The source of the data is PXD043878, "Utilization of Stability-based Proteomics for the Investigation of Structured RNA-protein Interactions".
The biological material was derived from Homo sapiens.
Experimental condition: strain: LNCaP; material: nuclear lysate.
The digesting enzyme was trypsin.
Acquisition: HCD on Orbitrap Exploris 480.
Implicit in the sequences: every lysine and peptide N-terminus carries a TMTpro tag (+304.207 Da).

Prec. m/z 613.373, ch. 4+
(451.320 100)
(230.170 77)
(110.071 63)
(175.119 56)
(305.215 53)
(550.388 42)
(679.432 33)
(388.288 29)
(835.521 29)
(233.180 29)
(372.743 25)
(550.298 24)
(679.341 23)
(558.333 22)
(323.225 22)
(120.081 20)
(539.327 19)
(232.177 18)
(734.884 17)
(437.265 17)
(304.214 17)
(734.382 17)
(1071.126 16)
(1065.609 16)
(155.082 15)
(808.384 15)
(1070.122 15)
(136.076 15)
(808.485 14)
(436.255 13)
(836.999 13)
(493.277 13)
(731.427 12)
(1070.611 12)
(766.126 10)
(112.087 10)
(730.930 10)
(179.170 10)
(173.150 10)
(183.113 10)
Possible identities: {"KKMEADGVEVK": "confident, 99%"}
Calculated mass: 2449.4721 Da | Cleavages seen: 5 of 10 | Source protein: Protein Red (IK, Q13123) | Protein's organism: Homo sapiens | Precursor neutral mass: 2449.463 Da | Residues whose order the peaks leave open: K1-D6
Ions assigned: 451.320 is y1 | 550.388 is y2 | 679.432 is y3 | 835.521 is y5 | 808.485 is b6^2 | 539.327 is b6^3 | 836.999 is b7^2 | 558.333 is b7^3 | 305.215 is cleaved tag